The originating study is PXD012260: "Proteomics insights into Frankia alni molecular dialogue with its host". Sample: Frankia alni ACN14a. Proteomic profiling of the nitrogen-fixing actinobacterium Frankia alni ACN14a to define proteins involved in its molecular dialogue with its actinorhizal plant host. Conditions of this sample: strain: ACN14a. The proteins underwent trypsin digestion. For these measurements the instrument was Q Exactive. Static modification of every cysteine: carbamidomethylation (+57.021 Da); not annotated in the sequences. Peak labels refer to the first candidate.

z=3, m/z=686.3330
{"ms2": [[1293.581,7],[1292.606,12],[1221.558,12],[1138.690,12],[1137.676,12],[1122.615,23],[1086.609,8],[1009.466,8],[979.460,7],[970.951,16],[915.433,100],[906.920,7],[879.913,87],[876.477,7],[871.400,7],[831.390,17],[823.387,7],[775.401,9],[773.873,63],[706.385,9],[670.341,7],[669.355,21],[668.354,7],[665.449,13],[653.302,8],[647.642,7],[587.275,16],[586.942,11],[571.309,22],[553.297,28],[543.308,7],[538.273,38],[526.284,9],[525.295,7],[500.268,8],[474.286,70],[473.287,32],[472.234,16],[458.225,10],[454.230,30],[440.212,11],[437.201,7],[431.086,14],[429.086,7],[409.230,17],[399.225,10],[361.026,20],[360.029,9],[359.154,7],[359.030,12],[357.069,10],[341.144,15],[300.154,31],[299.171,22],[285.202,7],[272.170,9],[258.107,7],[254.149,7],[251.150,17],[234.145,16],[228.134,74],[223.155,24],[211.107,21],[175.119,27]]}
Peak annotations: y1 at 175.119; b2-17 at 211.107; b2 at 228.134; y2 at 272.170; b3 at 299.171; int APDG at 341.144; y3 at 409.230; y4 at 538.273; y15^3 at 586.942; y15^3 13C at 587.275; y5 at 653.302; y13^2 at 773.873; y14^2 at 831.390; y15-17^2 at 871.400; y15^2 at 879.913; y16-17^2 at 906.920; y16^2 at 915.433; y17-17^2 at 970.951; y17^2 at 979.460
Candidate: VQAPDGSFREFAVDEHPR [99%]
Elemental formula: C90H133N27O29; Error: +0.4 ppm; Bonds covered: 10 of 17